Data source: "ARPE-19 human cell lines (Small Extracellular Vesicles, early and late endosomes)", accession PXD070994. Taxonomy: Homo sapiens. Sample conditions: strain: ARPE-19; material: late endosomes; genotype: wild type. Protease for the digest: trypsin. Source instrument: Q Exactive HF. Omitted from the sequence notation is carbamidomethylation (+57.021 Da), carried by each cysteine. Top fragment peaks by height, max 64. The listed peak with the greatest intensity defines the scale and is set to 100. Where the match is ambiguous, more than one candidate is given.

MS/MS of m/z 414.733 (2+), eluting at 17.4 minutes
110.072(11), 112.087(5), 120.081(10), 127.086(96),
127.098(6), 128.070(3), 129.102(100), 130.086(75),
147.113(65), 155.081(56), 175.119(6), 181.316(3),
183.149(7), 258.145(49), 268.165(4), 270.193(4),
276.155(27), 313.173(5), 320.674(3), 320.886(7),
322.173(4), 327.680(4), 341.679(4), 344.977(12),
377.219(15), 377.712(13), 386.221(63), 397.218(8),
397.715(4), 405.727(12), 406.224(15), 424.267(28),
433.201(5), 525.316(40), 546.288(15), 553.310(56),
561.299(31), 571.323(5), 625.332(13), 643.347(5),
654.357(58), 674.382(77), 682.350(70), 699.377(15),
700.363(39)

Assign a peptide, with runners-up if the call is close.
GPLREEK (confident)

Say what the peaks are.
129.10: y1-H2O
127.09: a2
674.38: y5
130.09: y1-NH3
682.35: b6
147.11: y1
386.22: y6++
654.36: a6
553.31: b5
155.08: b2
258.15: y2-H2O
525.32: a5
561.30: y4
424.27: b4
276.16: y2
377.22: y6-H2O++
625.33: int PLREE
377.71: y6-NH3++
405.73: prec-H2O++
112.09: immonium R-NH3
270.19: int LR
341.68: b6++
268.17: b3